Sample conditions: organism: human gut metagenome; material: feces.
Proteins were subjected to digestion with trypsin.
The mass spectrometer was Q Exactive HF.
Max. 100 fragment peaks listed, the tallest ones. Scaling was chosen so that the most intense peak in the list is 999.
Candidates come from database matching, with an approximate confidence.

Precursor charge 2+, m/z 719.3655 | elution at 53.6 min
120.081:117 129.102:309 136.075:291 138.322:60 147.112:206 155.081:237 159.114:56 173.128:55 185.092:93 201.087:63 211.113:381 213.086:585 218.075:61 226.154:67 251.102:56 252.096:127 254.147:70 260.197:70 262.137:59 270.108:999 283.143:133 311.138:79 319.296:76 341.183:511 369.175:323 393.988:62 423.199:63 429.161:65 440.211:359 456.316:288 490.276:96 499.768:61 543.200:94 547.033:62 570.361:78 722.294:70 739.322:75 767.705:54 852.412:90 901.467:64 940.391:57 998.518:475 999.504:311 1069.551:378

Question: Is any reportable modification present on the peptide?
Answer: No, nothing to report.

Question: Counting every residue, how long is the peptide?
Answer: 14 residues long.

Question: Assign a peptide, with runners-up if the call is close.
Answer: DPGVAPSEDNPVIK [99%]

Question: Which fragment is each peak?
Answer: y1-H2O (129.102) | y1 (147.112) | internal-PG (155.081) | a2 (185.092) | b2 (213.086) | b3-H2O (252.096) | internal-PGV (254.147) | y2 (260.197) | b3 (270.108) | a4 (341.183) | b4 (369.175) | internal-PSED (429.161) | b5 (440.211) | y4 (456.316) | y9^2 (499.768) | internal-PSEDN (543.200) | y5 (570.361) | y8 (901.467) | y9 (998.518) | y10 (1069.551)

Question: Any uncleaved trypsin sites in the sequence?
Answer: No missed cleavages.

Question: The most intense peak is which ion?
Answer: For m/z 270.108, the assignment is b3: the first 3 residues (DPG), charge 1+.

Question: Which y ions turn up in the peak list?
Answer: y1, y2, y4, y5, y8, y9 and y10.